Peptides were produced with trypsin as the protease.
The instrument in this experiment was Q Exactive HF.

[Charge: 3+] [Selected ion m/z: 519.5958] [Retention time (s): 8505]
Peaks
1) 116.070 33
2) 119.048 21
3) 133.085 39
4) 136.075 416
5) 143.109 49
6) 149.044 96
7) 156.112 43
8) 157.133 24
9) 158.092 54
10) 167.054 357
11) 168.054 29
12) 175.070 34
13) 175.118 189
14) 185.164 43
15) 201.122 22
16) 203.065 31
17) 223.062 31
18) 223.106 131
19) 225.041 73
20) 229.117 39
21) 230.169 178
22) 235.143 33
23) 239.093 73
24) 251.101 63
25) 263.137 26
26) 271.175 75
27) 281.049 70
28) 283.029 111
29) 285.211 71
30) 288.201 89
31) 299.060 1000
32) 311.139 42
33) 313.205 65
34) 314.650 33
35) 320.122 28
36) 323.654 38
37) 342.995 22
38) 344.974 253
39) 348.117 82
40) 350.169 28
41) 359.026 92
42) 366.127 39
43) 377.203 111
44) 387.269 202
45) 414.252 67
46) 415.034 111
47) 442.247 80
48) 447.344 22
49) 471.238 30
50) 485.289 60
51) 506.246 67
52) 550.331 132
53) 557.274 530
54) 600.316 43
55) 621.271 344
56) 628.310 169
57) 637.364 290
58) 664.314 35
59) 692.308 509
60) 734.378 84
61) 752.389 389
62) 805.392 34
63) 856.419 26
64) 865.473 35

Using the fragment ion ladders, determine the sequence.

A precursor at m/z 519.5958 with charge 3+ means a neutral mass of 1555.766 Da.

The y-ion series, read from the C-terminus, with a start of 19.018 (water plus a proton):
y1 175.118: +156.100 = R
y2 288.201: +113.083 = L/I
y3 387.269: +99.068 = V
y4 550.331: +163.062 = Y
y5 637.364: +87.033 = S
y6 752.389: +115.025 = D
y7 865.473: +113.084 = L/I
From the last y ion to the whole peptide (MH+): 691.30 = a stretch of undetermined residues

We read the b series from the N-terminus, starting from a proton (1.007):
b1 377.203: +376.196 = M(+15.99) with the terminal +229.16
b2 506.246: +129.043 = E
b3 621.271: +115.025 = D
b4 692.308: +71.037 = A
b5 805.392: +113.084 = L/I

Sequence matched: (+229.16)-M(+15.99)EDALDSYVIR (theoretical mass 1555.775 Da). Telling L from I takes more than these masses.

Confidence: 99%
What each peak is:
- 136.075: immonium Y
- 158.092: y1-NH3
- 175.118: y1
- 230.169: cleaved tag
- 271.175: y2-NH3
- 288.201: y2
- 348.117: internal DSY-H2O
- 350.169: internal SYV
- 366.127: internal DSY
- 377.203: b1
- 387.269: y3
- 442.247: b2-CH4SO
- 506.246: b2
- 550.331: y4
- 557.274: b3-CH4SO
- 621.271: b3
- 628.310: b4-CH4SO
- 637.364: y5
- 664.314: a4
- 692.308: b4
- 734.378: y6-H2O
- 752.389: y6
- 805.392: b5
- 856.419: b6-CH4SO
- 865.473: y7